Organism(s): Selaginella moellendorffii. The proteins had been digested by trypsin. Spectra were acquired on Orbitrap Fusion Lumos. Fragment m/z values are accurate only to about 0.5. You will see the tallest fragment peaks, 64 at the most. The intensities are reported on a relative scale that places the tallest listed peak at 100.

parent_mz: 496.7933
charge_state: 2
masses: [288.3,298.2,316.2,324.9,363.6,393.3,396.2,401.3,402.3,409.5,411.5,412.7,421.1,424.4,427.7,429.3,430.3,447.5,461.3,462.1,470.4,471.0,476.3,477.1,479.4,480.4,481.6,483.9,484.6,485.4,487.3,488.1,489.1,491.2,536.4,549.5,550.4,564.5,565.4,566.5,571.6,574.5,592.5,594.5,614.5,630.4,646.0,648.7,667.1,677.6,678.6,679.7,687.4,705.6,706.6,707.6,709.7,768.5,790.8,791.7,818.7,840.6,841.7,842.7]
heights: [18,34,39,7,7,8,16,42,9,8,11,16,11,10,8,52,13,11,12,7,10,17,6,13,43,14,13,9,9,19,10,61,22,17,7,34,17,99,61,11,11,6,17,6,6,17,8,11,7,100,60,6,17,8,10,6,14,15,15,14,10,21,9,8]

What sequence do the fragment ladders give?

The 2+ precursor at m/z 496.7933 corresponds to a neutral mass of 991.572 Da.

b ladder from the N-terminus, baseline proton = 1.007:
b? 316.2: +315.2 = tentatively E + W, order unknown
b? 479.4: +163.2 = Y
b? 592.5: +113.1 = L/I
b? 705.6: +113.1 = L/I
b? 818.7: +113.1 = L/I
Gap from the last b ion to MH+ - H2O: 155.9 = R

The steps fix [gap 315.2]YLLLR, where a mass stands for residues that they leave open. I and L are not distinguished.

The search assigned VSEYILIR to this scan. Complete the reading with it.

315.2 = VSE (calculated 315.143)
Its calculated mass is 991.570 Da, and the precursor gives 991.572.

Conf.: 95%
Annotated peaks: 401.3 -> y3 +LIR, 677.6 -> y5 +YI, 447.5 -> y7^2 +SE, 316.2 -> b3 +VSE, 479.4 -> b4 +Y, 592.5 -> b5 +I, 705.6 -> b6 +L, 818.7 -> b7 +I, 298.2 -> b3-H2O, 461.3 -> b4-H2O, 574.5 -> b5-H2O, 687.4 -> b6-H2O, 288.3 -> y2 or a3, 488.1 -> parent-H2O^2, 402.3 -> y3 iso1, 480.4 -> b4 iso1